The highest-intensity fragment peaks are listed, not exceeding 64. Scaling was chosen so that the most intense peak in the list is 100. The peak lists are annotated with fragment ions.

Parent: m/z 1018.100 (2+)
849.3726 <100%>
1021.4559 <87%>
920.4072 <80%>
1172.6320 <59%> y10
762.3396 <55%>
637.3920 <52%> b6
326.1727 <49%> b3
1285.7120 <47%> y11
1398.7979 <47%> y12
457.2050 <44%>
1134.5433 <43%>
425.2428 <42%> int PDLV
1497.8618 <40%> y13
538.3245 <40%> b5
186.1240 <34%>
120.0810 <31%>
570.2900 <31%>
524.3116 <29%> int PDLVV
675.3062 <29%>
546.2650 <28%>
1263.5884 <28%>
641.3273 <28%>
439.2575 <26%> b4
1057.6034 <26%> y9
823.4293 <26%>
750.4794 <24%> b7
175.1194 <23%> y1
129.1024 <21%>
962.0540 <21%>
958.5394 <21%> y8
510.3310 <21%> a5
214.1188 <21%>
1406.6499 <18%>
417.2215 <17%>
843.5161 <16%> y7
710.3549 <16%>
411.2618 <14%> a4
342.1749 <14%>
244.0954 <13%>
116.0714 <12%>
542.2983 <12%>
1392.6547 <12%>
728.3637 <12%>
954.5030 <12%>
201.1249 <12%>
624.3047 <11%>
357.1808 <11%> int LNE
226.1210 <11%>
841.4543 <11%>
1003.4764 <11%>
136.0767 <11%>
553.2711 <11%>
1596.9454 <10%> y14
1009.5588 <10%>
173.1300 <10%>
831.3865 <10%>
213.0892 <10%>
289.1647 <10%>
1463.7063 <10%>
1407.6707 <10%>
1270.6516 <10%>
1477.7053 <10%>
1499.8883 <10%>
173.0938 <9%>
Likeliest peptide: IPDLVVLLDVDLNEALKR [0.99]
Mods: none | Molecular formula: C92H159N23O28 | Calculated mass: 2034.1725 Da | Explained intensity: 37% | Cleavages seen: 10 of 17 | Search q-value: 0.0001 | Taxon: Methanococcus maripaludis | Order not shown by the fragments: I1-D3, L12-K17

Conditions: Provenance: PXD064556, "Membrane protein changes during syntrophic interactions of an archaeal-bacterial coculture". The study covers Nitratidesulfovibrio vulgaris str. Hildenborough and Methanococcus maripaludis S2. Sample details: treatment: monoculture; material: whole cells; medium: CCMA medium, anaerobic, 37 °C; time: stationary phase. enzyme=trypsin. MS2 spectra: HCD, acquired on Orbitrap Exploris 480.